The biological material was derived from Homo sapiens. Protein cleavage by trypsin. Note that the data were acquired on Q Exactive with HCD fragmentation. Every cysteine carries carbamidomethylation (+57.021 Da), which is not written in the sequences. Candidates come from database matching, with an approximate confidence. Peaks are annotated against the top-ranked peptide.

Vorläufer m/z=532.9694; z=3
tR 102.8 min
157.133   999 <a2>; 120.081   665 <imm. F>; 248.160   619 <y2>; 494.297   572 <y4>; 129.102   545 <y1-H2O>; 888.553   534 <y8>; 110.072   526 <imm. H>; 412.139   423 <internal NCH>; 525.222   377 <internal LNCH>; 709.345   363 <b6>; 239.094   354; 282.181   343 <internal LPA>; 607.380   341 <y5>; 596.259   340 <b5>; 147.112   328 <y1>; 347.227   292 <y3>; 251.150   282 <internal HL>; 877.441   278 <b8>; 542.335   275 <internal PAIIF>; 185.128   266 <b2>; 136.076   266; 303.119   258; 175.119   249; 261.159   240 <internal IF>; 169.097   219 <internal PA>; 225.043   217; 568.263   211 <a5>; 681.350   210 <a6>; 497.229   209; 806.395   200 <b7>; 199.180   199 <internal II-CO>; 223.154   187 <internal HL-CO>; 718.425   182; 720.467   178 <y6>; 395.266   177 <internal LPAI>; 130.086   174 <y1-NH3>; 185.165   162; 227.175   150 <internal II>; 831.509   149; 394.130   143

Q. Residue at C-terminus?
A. K = lysine.

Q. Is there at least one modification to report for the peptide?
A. No modification to report.

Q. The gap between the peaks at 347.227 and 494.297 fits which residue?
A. The match is phenylalanine (F): gap 147.070, residue mass 147.068.

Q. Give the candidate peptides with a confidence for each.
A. ALNCHLPAIIFVTK (99%)